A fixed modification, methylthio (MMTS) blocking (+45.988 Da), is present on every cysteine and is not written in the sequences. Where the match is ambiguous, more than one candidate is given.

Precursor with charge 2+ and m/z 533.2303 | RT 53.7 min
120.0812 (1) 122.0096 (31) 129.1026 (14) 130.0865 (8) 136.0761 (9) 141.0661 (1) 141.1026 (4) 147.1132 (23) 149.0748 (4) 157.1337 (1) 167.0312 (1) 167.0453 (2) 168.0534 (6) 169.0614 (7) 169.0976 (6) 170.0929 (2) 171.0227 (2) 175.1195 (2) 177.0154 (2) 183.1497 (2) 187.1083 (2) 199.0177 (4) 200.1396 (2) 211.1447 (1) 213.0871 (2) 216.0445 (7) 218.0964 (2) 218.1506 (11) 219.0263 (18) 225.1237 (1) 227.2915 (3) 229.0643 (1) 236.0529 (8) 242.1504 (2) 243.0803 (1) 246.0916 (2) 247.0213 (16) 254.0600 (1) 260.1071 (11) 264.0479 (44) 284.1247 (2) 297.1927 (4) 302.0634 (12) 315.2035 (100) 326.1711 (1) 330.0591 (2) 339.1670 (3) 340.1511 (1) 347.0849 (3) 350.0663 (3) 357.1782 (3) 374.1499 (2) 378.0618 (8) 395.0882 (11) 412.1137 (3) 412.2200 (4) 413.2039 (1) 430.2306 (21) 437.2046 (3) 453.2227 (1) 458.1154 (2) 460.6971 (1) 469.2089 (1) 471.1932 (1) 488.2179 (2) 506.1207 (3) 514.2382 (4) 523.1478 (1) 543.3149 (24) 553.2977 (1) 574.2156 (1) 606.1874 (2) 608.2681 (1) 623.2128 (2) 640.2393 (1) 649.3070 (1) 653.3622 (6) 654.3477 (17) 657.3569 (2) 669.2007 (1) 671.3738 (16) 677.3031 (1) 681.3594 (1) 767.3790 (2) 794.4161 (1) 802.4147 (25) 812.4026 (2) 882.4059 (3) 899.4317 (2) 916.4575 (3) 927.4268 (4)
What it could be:
- CNMQIDPAK - 0.99
Molecular formula: C42H72N12O14S3 | Intensity explained: 75% | Bond coverage: 8 of 8 | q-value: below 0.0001 | Protein: Mitochondrial phosphate carrier protein 3, mitochondrial (MPT3, Q9FMU6) | Residues: 104-112 | Measured neutral mass: 1064.446 Da
Matched peaks: 147.1132 (y1) | 218.1506 (y2) | 315.2035 (y3) | 430.2306 (y4) | 543.3149 (y5) | 671.3738 (y6) | 802.4147 (y7) | 916.4575 (y8) | 264.0479 (b2) | 395.0882 (b3) | 523.1478 (b4) | 129.1026 (y1-H2O) | 130.0865 (y1-NH3) | 200.1396 (y2-H2O) | 297.1927 (y3-H2O) | 412.2200 (y4-H2O) | 413.2039 (y4-NH3) | 653.3622 (y6-H2O) | 654.3477 (y6-NH3) | 899.4317 (y8-NH3) | 247.0213 (b2-NH3) | 378.0618 (b3-NH3) | 506.1207 (b4-NH3) | 122.0096 (a1) | 236.0529 (a2) | 141.1026 (int PA-CO) | 169.0976 (int PA) | 213.0871 (int DP) | 218.0964 (int NM-CO) | 242.1504 (int QI) | 246.0916 (int NM) | 260.1071 (int MQ) | 284.1247 (int DPA) | 326.1711 (int IDP) | 357.1782 (int QID) | 374.1499 (int NMQ) | 488.2179 (int MQID)

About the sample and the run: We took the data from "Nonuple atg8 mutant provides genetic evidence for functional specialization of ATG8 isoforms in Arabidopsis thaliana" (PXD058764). The sample was obtained from Arabidopsis thaliana. The proteins were cleaved with trypsin. Mass spectrometer: Orbitrap Exploris 480. Fragmentation method: HCD.